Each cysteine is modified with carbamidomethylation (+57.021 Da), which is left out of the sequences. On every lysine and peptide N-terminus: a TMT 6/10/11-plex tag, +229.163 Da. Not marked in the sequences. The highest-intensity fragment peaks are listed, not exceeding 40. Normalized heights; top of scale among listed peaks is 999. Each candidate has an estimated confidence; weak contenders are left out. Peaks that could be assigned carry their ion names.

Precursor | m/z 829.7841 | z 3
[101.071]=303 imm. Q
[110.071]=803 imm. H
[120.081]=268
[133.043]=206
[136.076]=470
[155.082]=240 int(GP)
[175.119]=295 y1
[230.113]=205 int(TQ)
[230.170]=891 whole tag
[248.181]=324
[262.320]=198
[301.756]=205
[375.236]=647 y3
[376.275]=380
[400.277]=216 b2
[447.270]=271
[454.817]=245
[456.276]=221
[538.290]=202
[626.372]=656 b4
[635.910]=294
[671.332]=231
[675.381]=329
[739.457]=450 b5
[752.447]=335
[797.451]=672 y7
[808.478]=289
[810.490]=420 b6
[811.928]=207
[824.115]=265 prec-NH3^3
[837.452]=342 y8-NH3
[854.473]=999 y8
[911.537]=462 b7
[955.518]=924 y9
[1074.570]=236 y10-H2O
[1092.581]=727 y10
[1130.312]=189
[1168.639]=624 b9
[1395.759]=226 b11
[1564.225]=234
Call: LGPEIATQEVQHTGPPLDSLR [confident, 99%]
Mods: only the fixed ones
Chemical formula: C106[13C]4H180N29[15N]O35
Explained intensity: 68%
Backbone bonds with an ion: 12 of 20
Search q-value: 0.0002
Protein match: Serpin domain-containing protein (SERPINA3, A0ABI7Y170)
Protein positions: 58-78
Observed mass: 2486.330 Da
Order taken from the database: L1-G2, P3-E4, Q8-E9, V10-Q11, P15-D18, S19-L20

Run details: Derived from Felis catus. Conditions of this sample: material: kidney medulla. Proteins were subjected to digestion with trypsin. Instrument used: Orbitrap Fusion Lumos.